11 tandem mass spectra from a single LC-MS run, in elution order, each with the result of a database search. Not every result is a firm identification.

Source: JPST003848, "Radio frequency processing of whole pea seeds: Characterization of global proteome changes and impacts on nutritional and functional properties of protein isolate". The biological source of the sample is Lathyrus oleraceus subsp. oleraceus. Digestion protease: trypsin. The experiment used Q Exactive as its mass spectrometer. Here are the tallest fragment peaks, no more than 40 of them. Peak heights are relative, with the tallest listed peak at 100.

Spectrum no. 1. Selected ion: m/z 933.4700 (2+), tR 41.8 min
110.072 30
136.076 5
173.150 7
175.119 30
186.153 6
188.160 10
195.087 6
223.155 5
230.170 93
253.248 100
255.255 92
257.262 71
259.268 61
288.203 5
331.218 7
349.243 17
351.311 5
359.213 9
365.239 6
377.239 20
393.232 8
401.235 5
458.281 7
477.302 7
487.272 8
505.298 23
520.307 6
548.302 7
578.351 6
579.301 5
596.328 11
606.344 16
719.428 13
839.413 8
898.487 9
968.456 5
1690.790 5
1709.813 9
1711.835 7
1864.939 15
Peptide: unassigned
Observed mass: 1864.925 Da

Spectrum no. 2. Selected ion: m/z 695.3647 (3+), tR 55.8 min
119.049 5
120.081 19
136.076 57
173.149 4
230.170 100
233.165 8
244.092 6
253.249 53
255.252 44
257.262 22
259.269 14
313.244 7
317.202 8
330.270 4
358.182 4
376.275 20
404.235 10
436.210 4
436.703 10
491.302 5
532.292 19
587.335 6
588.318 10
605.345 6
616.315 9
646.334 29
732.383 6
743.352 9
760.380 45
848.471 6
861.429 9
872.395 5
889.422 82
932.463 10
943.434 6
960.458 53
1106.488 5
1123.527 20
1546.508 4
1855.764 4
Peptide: unassigned
Observed mass: 2083.072 Da

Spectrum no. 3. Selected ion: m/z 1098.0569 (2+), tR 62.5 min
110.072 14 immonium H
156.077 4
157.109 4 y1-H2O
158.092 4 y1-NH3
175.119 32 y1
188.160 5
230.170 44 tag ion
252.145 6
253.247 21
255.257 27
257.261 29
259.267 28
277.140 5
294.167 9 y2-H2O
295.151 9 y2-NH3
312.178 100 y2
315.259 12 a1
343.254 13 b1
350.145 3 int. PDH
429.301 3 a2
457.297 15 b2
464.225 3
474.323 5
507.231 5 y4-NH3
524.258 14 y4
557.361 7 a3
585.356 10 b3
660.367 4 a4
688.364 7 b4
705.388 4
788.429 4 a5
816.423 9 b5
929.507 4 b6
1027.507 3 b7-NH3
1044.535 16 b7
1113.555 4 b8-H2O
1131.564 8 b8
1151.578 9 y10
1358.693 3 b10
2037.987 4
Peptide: [+229.1629]-LNQCQLDSINALEPDHR (highly likely)
Observed mass: 2194.099 Da

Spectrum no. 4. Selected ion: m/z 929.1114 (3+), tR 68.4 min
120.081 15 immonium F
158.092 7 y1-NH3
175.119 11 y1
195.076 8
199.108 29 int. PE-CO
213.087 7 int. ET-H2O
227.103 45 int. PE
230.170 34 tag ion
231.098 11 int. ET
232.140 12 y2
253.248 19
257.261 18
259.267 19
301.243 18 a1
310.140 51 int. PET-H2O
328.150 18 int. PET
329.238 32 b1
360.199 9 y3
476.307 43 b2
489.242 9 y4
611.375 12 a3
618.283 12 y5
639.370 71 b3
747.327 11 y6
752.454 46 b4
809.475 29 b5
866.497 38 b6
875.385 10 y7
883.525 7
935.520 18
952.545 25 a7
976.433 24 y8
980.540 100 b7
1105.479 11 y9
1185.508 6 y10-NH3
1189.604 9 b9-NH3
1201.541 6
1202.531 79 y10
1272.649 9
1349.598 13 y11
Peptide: [TMT6plex]-VFYLGGNPETEFPETQEEQ[Deamidated]QGR (highly likely); else [TMT6plex]-VFYLGGNPETEFPETQEEQQ[Deamidated]GR (less likely)
Elemental formula: C120[13C]4H182N29[15N]O43
Observed mass: 2784.312 Da

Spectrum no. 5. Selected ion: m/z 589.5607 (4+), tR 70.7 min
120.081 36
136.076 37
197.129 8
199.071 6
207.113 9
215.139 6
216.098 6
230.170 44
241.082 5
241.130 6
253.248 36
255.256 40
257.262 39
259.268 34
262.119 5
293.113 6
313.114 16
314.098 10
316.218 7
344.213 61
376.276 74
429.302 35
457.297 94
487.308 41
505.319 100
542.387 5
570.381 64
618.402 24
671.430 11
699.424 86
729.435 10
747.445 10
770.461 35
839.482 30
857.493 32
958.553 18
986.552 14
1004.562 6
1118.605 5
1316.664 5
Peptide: unassigned
Observed mass: 2354.214 Da

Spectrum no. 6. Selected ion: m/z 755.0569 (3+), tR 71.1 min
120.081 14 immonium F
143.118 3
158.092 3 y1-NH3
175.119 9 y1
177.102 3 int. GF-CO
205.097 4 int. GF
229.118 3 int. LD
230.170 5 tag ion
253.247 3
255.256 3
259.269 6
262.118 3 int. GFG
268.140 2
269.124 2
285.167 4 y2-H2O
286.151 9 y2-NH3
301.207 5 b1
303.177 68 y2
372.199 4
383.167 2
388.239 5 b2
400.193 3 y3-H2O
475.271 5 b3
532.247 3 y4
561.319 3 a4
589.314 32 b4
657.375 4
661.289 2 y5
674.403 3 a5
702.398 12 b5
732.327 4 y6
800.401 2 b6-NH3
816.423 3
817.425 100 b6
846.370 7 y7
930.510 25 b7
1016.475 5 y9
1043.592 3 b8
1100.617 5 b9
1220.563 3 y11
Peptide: [TMT6plex]-ASSNLDLLGFGINAENN[Deamidated]QR (almost certain)
Elemental formula: C93[13C]4H156N27[15N]O34
Observed mass: 2262.149 Da

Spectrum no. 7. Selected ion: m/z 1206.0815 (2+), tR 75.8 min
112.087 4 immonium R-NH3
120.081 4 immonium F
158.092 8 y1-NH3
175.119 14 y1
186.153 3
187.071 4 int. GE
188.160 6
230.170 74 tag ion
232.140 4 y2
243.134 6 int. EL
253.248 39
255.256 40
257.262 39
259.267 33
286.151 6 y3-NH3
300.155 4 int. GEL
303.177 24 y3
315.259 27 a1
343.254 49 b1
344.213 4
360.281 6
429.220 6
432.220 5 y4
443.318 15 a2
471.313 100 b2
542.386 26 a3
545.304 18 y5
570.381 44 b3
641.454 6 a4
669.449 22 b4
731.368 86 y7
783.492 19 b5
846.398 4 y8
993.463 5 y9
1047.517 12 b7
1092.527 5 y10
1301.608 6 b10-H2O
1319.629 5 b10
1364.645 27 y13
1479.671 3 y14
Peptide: [+229.1629]-LQVVNC[+45.9877]N[+0.9840]GNTVFDGELEAGR (highly likely)
Observed mass: 2410.148 Da

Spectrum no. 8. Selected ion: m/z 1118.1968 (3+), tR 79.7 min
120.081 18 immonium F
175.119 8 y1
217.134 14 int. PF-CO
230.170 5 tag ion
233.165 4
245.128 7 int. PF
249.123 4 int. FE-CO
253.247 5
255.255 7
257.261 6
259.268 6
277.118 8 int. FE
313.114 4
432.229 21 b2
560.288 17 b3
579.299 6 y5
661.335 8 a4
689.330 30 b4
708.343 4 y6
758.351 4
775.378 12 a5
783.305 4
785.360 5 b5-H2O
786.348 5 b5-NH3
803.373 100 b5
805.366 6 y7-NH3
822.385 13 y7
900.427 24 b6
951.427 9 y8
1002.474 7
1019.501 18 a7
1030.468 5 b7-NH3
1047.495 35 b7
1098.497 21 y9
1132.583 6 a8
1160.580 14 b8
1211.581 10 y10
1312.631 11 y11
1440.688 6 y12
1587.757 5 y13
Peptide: [TMT6plex]-SDQENPFIFESNQFQTLFENEN[Ammonia-loss]GHIR (more likely than not); else [TMT6plex]-SDQENPFIFESNQFQTLFEN[Ammonia-loss]ENGHIR (less likely)
Observed mass: 3351.569 Da

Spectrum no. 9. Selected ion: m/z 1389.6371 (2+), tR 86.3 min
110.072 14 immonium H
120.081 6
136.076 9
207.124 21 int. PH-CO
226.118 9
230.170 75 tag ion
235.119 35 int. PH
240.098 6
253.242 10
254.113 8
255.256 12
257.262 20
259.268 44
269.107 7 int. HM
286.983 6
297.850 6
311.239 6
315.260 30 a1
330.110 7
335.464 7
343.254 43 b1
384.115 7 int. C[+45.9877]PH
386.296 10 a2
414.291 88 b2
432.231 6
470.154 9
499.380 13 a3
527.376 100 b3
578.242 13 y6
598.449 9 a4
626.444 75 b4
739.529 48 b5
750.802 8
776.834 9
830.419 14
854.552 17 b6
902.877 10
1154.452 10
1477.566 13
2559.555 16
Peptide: [+229.1629]-IALVIDGEGELEM[+15.9949]AC[+45.9877]PHMPSSSSN (about even); else [+229.1629]-IALVIDGEGELEMAC[+45.9877]PHM[+15.9949]PSSSSN (less likely)
Observed mass: 2777.260 Da

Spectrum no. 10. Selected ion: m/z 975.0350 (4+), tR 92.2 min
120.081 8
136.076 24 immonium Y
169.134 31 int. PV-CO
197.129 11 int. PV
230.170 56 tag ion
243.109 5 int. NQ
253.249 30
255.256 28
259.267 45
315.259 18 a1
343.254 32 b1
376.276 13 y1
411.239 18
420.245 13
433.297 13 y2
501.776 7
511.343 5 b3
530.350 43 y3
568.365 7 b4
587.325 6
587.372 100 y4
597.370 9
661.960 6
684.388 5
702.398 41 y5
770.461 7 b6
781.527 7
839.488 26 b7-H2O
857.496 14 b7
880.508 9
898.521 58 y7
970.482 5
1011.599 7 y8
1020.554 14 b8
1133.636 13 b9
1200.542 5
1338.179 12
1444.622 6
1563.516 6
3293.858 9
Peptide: [TMT6plex]-LPAGTTSYLVNQDDEEDLRLVDLVIPVN[Deamidated]GPGK[TMT6plex] (highly likely)
Elemental formula: C167[13C]8H284N40[15N]2O57
Observed mass: 3896.111 Da

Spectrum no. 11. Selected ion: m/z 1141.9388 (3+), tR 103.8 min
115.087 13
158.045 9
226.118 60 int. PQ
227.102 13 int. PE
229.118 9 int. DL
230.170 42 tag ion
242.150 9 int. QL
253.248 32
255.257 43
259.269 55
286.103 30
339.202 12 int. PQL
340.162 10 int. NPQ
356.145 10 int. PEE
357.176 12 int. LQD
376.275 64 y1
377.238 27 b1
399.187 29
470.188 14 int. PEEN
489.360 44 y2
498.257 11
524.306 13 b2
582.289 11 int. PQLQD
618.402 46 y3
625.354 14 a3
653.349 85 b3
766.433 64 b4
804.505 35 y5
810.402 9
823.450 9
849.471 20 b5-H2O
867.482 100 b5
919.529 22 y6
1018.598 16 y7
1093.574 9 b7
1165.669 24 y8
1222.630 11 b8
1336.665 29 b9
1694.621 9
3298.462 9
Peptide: [TMT6plex]-FFEITPEENPQLQDLDIFVN[Deamidated]SVEIK[TMT6plex] (almost certain)
Elemental formula: C152[13C]8H245N31[15N]2O49
Observed mass: 3422.795 Da